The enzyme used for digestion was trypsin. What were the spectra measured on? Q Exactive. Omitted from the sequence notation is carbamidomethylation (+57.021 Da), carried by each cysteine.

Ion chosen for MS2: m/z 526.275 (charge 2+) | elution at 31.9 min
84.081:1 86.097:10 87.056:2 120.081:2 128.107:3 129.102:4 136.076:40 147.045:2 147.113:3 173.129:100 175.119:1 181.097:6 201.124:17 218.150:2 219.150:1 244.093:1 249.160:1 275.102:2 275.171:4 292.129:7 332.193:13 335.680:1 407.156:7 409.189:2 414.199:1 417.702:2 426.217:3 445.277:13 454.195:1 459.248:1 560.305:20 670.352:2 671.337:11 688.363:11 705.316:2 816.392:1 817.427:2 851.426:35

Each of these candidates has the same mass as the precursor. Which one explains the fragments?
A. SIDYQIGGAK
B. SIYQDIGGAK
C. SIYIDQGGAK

Choice B, SIYQDIGGAK.

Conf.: confident, 99%
Labelled peaks: y1+ 147.113, y2+ 218.150, y3+ 275.171, y4+ 332.193, y5+ 445.277, y6+ 560.305, y7+ 688.363, y8+ 851.426, y8++ 426.217, b2+ 201.124, y1-H2O+ 129.102, y7-H2O+ 670.352, y7-NH3+ 671.337, y7-H2O++ 335.680, y8-NH3++ 417.702, b8-H2O+ 816.392, a2+ 173.129, internal QD 244.093, internal YQ 292.129, internal YQD 407.156, internal QDIG 414.199, imm. K-NH3 84.081, imm. L/I 86.097, imm. Y 136.076